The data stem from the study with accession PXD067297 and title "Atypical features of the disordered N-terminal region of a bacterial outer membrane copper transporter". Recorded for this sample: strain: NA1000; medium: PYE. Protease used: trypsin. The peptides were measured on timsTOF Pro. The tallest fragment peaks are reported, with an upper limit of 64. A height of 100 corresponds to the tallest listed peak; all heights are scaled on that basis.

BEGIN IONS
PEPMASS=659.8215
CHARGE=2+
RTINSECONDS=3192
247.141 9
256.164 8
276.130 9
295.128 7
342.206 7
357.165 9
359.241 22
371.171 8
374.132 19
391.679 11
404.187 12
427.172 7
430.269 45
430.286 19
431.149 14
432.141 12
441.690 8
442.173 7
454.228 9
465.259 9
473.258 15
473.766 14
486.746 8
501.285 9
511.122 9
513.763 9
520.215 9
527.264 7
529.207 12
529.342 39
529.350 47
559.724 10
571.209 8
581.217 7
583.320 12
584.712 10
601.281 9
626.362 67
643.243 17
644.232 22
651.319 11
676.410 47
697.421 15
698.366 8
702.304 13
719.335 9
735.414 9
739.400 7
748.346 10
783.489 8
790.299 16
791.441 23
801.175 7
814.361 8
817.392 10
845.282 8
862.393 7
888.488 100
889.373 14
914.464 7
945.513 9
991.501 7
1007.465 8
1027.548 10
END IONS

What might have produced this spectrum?
[Gln->pyro-Glu]-QDFGPDFVALAR
Chance of being right: 0.99
Alternatives: -

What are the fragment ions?
359.241 y3, 430.269 y4, 529.342 y5, 676.410 y6, 791.441 y7, 888.488 y8, 945.513 y9, 473.258 y9(2+), 374.132 b3, 431.149 b4, 643.243 b6, 790.299 b7, 889.373 b8, 342.206 y3-NH3, 651.319 precursor-NH3(2+), 247.141 int FV, 256.164 int ALA

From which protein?
Uncharacterized protein (CCNA_01929, A0A0H3C938), residues 84 to 95.

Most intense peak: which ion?
The peak at m/z 888.488 belongs to y8, i.e. the last 8 residues (PDFVALAR), charge 1+.

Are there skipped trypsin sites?
Missed cleavages: none.

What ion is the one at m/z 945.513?
That's y9 at m/z 945.513, in other words the last 9 residues (GPDFVALAR), charge 1+.